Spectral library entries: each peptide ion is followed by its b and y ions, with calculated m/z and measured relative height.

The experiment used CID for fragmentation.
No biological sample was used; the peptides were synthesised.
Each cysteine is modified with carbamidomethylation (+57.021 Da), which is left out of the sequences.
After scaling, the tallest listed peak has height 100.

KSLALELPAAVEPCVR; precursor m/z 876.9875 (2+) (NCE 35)
274.187/1 = y2
329.218/1 = b3
400.255/2 = b4
434.218/1 = y3
451.232/1 = y8^2
462.282/1 = b9^2
499.758/1 = y9^2
513.340/4 = b5
531.271/15 = y4
547.334/1 = b11^2
556.300/1 = y10^2
642.382/8 = b6
660.313/8 = y5
660.382/8 = b13^2
677.363/1 = y12^2
712.882/1 = y13^2
740.397/1 = b14^2
755.466/40 = b7
759.382/6 = y6
769.424/2 = y14^2
789.932/1 = b15^2
830.419/5 = y7
852.519/2 = b8
901.456/3 = y8
923.556/3 = b9
994.593/4 = b10
998.509/100 = y9
1093.662/8 = b11
1111.593/24 = y10
1222.704/13 = b12
1240.635/17 = y11
1319.757/1 = b13
1353.719/7 = y12
1424.757/4 = y13
1479.788/1 = b14
1537.841/1 = y14
1578.856/1 = b15
1624.873/2 = y15

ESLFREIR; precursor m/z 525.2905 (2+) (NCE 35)
175.119/13 = y1
217.082/1 = b2
287.177/2 = y4^2
288.203/100 = y2
330.166/1 = b3
360.711/1 = y5^2
417.246/7 = y3
417.253/7 = y6^2
438.235/1 = b7^2
460.769/47 = y7^2
477.234/1 = b4
573.347/1 = y4
633.336/9 = b5
720.415/1 = y5
762.378/98 = b6
833.499/1 = y6
875.462/13 = b7
920.531/1 = y7

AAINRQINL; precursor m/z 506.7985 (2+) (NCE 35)
143.081/1 = b2
246.145/44 = y2
256.166/5 = b3
263.658/1 = b5^2
322.198/1 = y5^2
327.688/1 = b6^2
359.229/8 = y3
370.208/16 = b4
379.219/1 = y6^2
435.761/45 = y7^2
441.251/73 = b8^2
471.280/4 = y8^2
487.287/4 = y4
526.310/8 = b5
643.389/6 = y5
654.368/19 = b6
757.432/22 = y6
767.452/100 = b7
870.516/6 = y7
881.495/7 = b8
941.553/1 = y8

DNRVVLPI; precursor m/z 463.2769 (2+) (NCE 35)
132.102/1 = y1
229.155/79 = y2
230.077/8 = b2
243.127/1 = b4^2
292.661/1 = b5^2
342.239/26 = y3
349.203/1 = b6^2
386.178/1 = b3
397.730/19 = b7^2
405.763/1 = y7^2
441.307/2 = y4
485.247/2 = b4
540.376/1 = y5
584.315/29 = b5
696.477/1 = y6
697.399/100 = b6
794.452/1 = b7
810.520/1 = y7

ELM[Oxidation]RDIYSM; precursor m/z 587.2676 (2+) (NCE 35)
237.090/79 = y2
243.134/3 = b2
331.152/1 = b5^2
387.694/2 = b6^2
390.169/2 = b3
400.154/44 = y3
466.204/2 = y7^2
469.226/13 = b7^2
512.742/50 = b8^2
513.238/20 = y4
546.270/11 = b4
628.265/2 = y5
661.297/5 = b5
774.381/53 = b6
784.366/6 = y6
931.401/8 = y7
937.445/100 = b7
1024.477/24 = b8
1044.485/1 = y8

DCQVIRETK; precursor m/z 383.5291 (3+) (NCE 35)
147.113/1 = y1
189.105/1 = y3^2
248.160/16 = y2
267.156/9 = y4^2
276.065/19 = b2
323.698/15 = y5^2
373.232/26 = y6^2
386.692/1 = b6^2
404.123/2 = b3
437.261/100 = y7^2
451.213/10 = b7^2
501.737/2 = b8^2
503.192/4 = b4
517.277/9 = y8^2
533.304/1 = y4
616.276/1 = b5
646.388/1 = y5
745.457/1 = y6
772.377/1 = b6
901.420/1 = b7

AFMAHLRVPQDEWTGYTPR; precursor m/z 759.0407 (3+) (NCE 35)
219.113/3 = b2
272.172/6 = y2
297.156/1 = y5^2
347.680/1 = y6^2
350.153/12 = b3
373.219/12 = y3
414.221/19 = b7^2
421.190/5 = b4
463.755/6 = b8^2
505.241/1 = y8^2
512.281/3 = b9^2
536.283/8 = y4
558.249/20 = b5
576.311/10 = b10^2
593.304/54 = y5
633.824/76 = b11^2
671.333/25 = b6
675.310/71 = y11^2
694.352/59 = y6
698.346/55 = b12^2
724.844/20 = y12^2
791.385/29 = b13^2
802.894/73 = y13^2
827.435/14 = b7
841.909/23 = b14^2
859.436/100 = y14^2
870.420/10 = b15^2
880.431/40 = y7
926.503/49 = b8
927.966/92 = y15^2
951.951/5 = b16^2
963.484/82 = y16^2
1002.475/7 = b17^2
1009.474/45 = y8
1023.556/1 = b9
1029.005/69 = y17^2
1102.539/1 = y18^2
1124.501/16 = y9
1151.614/2 = b10
1252.559/3 = y10
1266.641/3 = b11
1349.612/13 = y11
1395.684/4 = b12
1448.680/3 = y12
1581.763/1 = b13
1739.832/1 = b15

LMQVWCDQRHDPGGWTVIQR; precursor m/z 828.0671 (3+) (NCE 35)
245.132/1 = b2
258.169/1 = y4^2
303.178/1 = y2
373.190/8 = b3
416.262/2 = y3
430.243/1 = y7^2
472.259/5 = b4
507.280/6 = y9^2
515.330/2 = y4
564.793/2 = y10^2
609.281/1 = b9^2
616.378/5 = y5
633.323/2 = y11^2
658.338/3 = b5
677.811/4 = b10^2
711.373/6 = y12^2
735.324/100 = b11^2
775.403/15 = y13^2
783.851/2 = b12^2
802.457/4 = y6
812.361/9 = b13^2
840.872/2 = b14^2
859.478/3 = y7
912.932/20 = y15^2
916.500/4 = y8
933.396/4 = b7
933.912/4 = b15^2
1013.553/99 = y9
1033.970/3 = b17^2
1061.454/1 = b8
1128.580/6 = y10
1154.541/3 = b19^2
1185.055/1 = y19^2
1217.555/5 = b9
1265.639/1 = y11
1354.614/1 = b10
1421.740/1 = y12
1469.641/4 = b11
1664.825/1 = y14

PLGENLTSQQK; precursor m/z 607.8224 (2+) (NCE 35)
211.144/13 = b2
268.166/6 = b3
275.171/4 = y2
296.158/1 = y5^2
352.701/1 = y6^2
397.208/16 = b4
403.230/3 = y3
409.722/1 = y7^2
474.243/1 = y8^2
490.262/27 = y4
502.754/1 = y9^2
511.251/5 = b5
559.296/13 = y10^2
591.310/41 = y5
624.335/13 = b6
704.394/17 = y6
725.383/6 = b7
812.415/2 = b8
818.437/38 = y7
940.473/4 = b9
947.479/9 = y8
1004.501/100 = y9
1068.532/5 = b10
1117.585/14 = y10

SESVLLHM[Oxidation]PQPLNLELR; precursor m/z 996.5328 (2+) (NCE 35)
288.203/2 = y2
403.182/1 = b4
417.246/1 = y3
457.226/1 = b8^2
491.788/1 = y8^2
516.266/2 = b5
530.330/3 = y4
540.314/1 = y9^2
613.832/2 = y10^2
618.308/1 = b11^2
629.350/3 = b6
644.373/4 = y5
682.361/7 = y11^2
738.903/9 = y12^2
757.457/1 = y6
766.409/18 = b7
788.414/1 = b14^2
795.445/6 = y13^2
844.979/2 = y14^2
852.935/1 = b15^2
854.509/16 = y7
888.495/12 = y15^2
909.477/1 = b16^2
913.445/34 = b8
953.017/1 = y16^2
982.568/1 = y8
1010.498/1 = b9
1079.621/100 = y9
1138.556/7 = b10
1226.656/29 = y10
1235.609/1 = b11
1348.693/2 = b12
1363.715/25 = y11
1462.736/2 = b13
1476.799/6 = y12
1575.820/1 = b14
1589.883/2 = y13
1688.952/1 = y14
1704.863/5 = b15
1817.947/3 = b16